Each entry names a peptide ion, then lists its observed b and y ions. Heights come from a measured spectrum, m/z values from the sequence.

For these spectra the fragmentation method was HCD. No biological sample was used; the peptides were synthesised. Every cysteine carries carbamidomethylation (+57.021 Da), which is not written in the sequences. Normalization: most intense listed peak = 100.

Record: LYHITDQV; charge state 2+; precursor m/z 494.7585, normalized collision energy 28
m/z 118.086 | y 78 | ann y_1
m/z 277.155 | y 9 | ann b_2
m/z 372.190 | y 35 | ann b_6^2
m/z 414.214 | y 100 | ann b_3
m/z 436.219 | y 14 | ann b_7^2
m/z 527.298 | y 48 | ann b_4
m/z 628.345 | y 33 | ann b_5
m/z 743.372 | y 82 | ann b_6
m/z 871.431 | y 78 | ann b_7

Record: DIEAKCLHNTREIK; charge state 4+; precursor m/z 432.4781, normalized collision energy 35
m/z 147.113 | y 100 | ann y_1
m/z 229.118 | y 30 | ann b_2
m/z 260.197 | y 45 | ann y_2
m/z 361.175 | y 20 | ann b_9^3
m/z 380.719 | y 15 | ann y_6^2
m/z 389.239 | y 5 | ann y_3
m/z 433.571 | y 15 | ann y_10^3
m/z 449.249 | y 80 | ann y_7^2
m/z 457.250 | y 30 | ann y_11^3
m/z 500.265 | y 10 | ann y_12^3
m/z 505.791 | y 25 | ann y_8^2
m/z 545.341 | y 10 | ann y_4
m/z 585.806 | y 95 | ann y_9^2
m/z 646.388 | y 30 | ann y_5
m/z 649.854 | y 35 | ann y_10^2
m/z 685.372 | y 25 | ann y_11^2
m/z 760.431 | y 70 | ann y_6
m/z 897.490 | y 20 | ann y_7
m/z 1010.574 | y 5 | ann y_8

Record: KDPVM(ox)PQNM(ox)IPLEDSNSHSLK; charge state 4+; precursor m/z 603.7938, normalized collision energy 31
m/z 147.113 | y 12 | ann y_1
m/z 244.129 | y 8 | ann b_2
m/z 260.197 | y 2 | ann y_2
m/z 286.164 | y 1 | ann y_5^2
m/z 294.147 | y 9 | ann b_5^2
m/z 341.182 | y 2 | ann b_3
m/z 347.229 | y 5 | ann y_3
m/z 386.701 | y 3 | ann y_7^2
m/z 409.539 | y 13 | ann y_11^3
m/z 440.250 | y 24 | ann b_4
m/z 444.215 | y 3 | ann y_8^2
m/z 463.724 | y 10 | ann b_8^2
m/z 484.288 | y 2 | ann y_4
m/z 508.736 | y 4 | ann y_9^2
m/z 537.241 | y 33 | ann b_9^2
m/z 565.278 | y 8 | ann y_10^2
m/z 587.286 | y 41 | ann b_5
m/z 593.783 | y 2 | ann b_10^2
m/z 609.297 | y 14 | ann y_16^3
m/z 613.804 | y 100 | ann y_11^2
m/z 670.346 | y 8 | ann y_12^2
m/z 685.363 | y 4 | ann y_6
m/z 743.864 | y 4 | ann y_13^2
m/z 772.395 | y 8 | ann y_7
m/z 800.885 | y 4 | ann y_14^2
m/z 812.397 | y 6 | ann b_7
m/z 887.422 | y 12 | ann y_8
m/z 913.441 | y 8 | ann y_16^2
m/z 926.440 | y 5 | ann b_8
m/z 1016.464 | y 16 | ann y_9
m/z 1073.475 | y 5 | ann b_9
m/z 1129.548 | y 6 | ann y_10
m/z 1186.559 | y 1 | ann b_10
m/z 1226.601 | y 18 | ann y_11

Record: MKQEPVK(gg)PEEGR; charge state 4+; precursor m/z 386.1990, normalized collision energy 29
m/z 175.119 | y 10 | ann y_1
m/z 232.140 | y 27 | ann y_2
m/z 259.126 | y 3 | ann b_4^2
m/z 260.143 | y 6 | ann b_2
m/z 294.143 | y 30 | ann y_5^2
m/z 307.652 | y 5 | ann b_5^2
m/z 357.186 | y 2 | ann b_6^2
m/z 361.183 | y 35 | ann y_3
m/z 385.532 | y 3 | ann y_9^3
m/z 388.201 | y 7 | ann b_3
m/z 415.212 | y 18 | ann y_6^2
m/z 464.746 | y 2 | ann y_7^2
m/z 490.226 | y 23 | ann y_4
m/z 513.272 | y 14 | ann y_8^2
m/z 517.244 | y 13 | ann b_4
m/z 587.278 | y 100 | ann y_5
m/z 614.297 | y 4 | ann b_5
m/z 713.365 | y 5 | ann b_6
m/z 829.416 | y 7 | ann y_6
m/z 928.485 | y 2 | ann y_7

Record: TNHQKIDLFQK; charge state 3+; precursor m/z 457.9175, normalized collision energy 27
m/z 147.113 | y 31 | ann y_1
m/z 216.098 | y 29 | ann b_2
m/z 268.166 | y 4 | ann y_4^2
m/z 275.171 | y 15 | ann y_2
m/z 305.159 | y 15 | ann b_5^2
m/z 361.701 | y 25 | ann b_6^2
m/z 382.221 | y 8 | ann y_6^2
m/z 419.214 | y 25 | ann b_7^2
m/z 422.240 | y 31 | ann y_3
m/z 475.756 | y 21 | ann b_8^2
m/z 481.215 | y 19 | ann b_4
m/z 510.298 | y 4 | ann y_8^2
m/z 535.324 | y 44 | ann y_4
m/z 549.291 | y 21 | ann b_9^2
m/z 578.827 | y 100 | ann y_9^2
m/z 609.310 | y 19 | ann b_5
m/z 613.320 | y 4 | ann b_10^2
m/z 635.849 | y 23 | ann y_10^2
m/z 650.351 | y 90 | ann y_5
m/z 722.394 | y 4 | ann b_6
m/z 763.435 | y 27 | ann y_6
m/z 837.421 | y 6 | ann b_7
m/z 891.530 | y 10 | ann y_7
m/z 950.505 | y 6 | ann b_8
m/z 1019.588 | y 6 | ann y_8
m/z 1097.574 | y 4 | ann b_9

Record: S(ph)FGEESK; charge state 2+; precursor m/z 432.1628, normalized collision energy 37
m/z 147.113 | y 100 | ann y_1
m/z 234.145 | y 81 | ann y_2
m/z 363.187 | y 22 | ann y_3
m/z 492.230 | y 14 | ann y_4
m/z 549.251 | y 97 | ann y_5
m/z 696.320 | y 16 | ann y_6

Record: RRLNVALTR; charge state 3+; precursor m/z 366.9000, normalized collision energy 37
m/z 157.108 | y 22 | ann b_2^2
m/z 175.119 | y 81 | ann y_1
m/z 213.650 | y 3 | ann b_3^2
m/z 270.672 | y 19 | ann b_4^2
m/z 276.167 | y 38 | ann y_2
m/z 313.210 | y 2 | ann b_2
m/z 320.206 | y 19 | ann b_5^2
m/z 355.725 | y 58 | ann b_6^2
m/z 389.251 | y 74 | ann y_3
m/z 412.267 | y 16 | ann b_7^2
m/z 426.294 | y 6 | ann b_3
m/z 460.288 | y 100 | ann y_4
m/z 462.791 | y 3 | ann b_8^2
m/z 471.796 | y 9 | ann y_8^2
m/z 540.336 | y 3 | ann b_4
m/z 559.356 | y 16 | ann y_5
m/z 639.405 | y 3 | ann b_5
m/z 673.399 | y 12 | ann y_6
m/z 710.442 | y 8 | ann b_6
m/z 786.483 | y 7 | ann y_7

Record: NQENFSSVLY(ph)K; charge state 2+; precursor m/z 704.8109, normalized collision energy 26
m/z 147.113 | y 29 | ann y_1
m/z 243.109 | y 100 | ann b_2
m/z 372.151 | y 40 | ann b_3
m/z 390.142 | y 57 | ann y_2
m/z 486.194 | y 17 | ann b_4
m/z 503.227 | y 54 | ann y_3
m/z 602.295 | y 18 | ann y_4
m/z 633.263 | y 21 | ann b_5
m/z 647.789 | y 18 | ann y_10^2
m/z 689.327 | y 47 | ann y_5
m/z 720.295 | y 3 | ann b_6
m/z 776.359 | y 87 | ann y_6
m/z 906.395 | y 3 | ann b_8
m/z 923.427 | y 53 | ann y_7
m/z 1019.479 | y 4 | ann b_9
m/z 1037.470 | y 92 | ann y_8
m/z 1166.513 | y 92 | ann y_9

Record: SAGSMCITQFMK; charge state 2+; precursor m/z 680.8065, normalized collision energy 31
m/z 147.113 | y 26 | ann y_1
m/z 159.076 | y 43 | ann b_2
m/z 216.098 | y 27 | ann b_3
m/z 278.153 | y 18 | ann y_2
m/z 303.130 | y 16 | ann b_4
m/z 425.222 | y 33 | ann y_3
m/z 434.170 | y 4 | ann b_5
m/z 464.225 | y 7 | ann y_7^2
m/z 529.745 | y 9 | ann y_8^2
m/z 553.280 | y 19 | ann y_4
m/z 594.201 | y 1 | ann b_6
m/z 637.291 | y 2 | ann y_11^2
m/z 654.328 | y 76 | ann y_5
m/z 707.285 | y 1 | ann b_7
m/z 767.412 | y 48 | ann y_6
m/z 927.443 | y 100 | ann y_7
m/z 1058.483 | y 40 | ann y_8
m/z 1145.515 | y 15 | ann y_9
m/z 1202.537 | y 41 | ann y_10

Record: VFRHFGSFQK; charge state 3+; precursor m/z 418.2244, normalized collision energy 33
m/z 147.113 | y 100 | ann y_1
m/z 247.144 | y 10 | ann b_2
m/z 270.656 | y 18 | ann b_4^2
m/z 275.171 | y 24 | ann y_2
m/z 344.190 | y 12 | ann b_5^2
m/z 372.701 | y 45 | ann b_6^2
m/z 403.245 | y 87 | ann b_3
m/z 416.217 | y 77 | ann b_7^2
m/z 422.240 | y 11 | ann y_3
m/z 425.714 | y 5 | ann y_7^2
m/z 489.751 | y 14 | ann b_8^2
m/z 503.764 | y 13 | ann y_8^2
m/z 509.272 | y 16 | ann y_4
m/z 540.304 | y 90 | ann b_4
m/z 566.293 | y 52 | ann y_5
m/z 577.299 | y 49 | ann y_9^2
m/z 687.373 | y 16 | ann b_5
m/z 713.362 | y 13 | ann y_6
m/z 744.394 | y 14 | ann b_6
m/z 831.426 | y 32 | ann b_7
m/z 850.421 | y 5 | ann y_7
m/z 978.494 | y 11 | ann b_8

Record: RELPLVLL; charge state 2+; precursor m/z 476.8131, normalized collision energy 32
m/z 132.102 | y 10 | ann y_1
m/z 245.186 | y 22 | ann y_2
m/z 248.648 | y 4 | ann b_4^2
m/z 399.235 | y 9 | ann b_3
m/z 496.288 | y 1 | ann b_4
m/z 609.372 | y 58 | ann b_5
m/z 708.440 | y 100 | ann b_6
m/z 821.524 | y 15 | ann b_7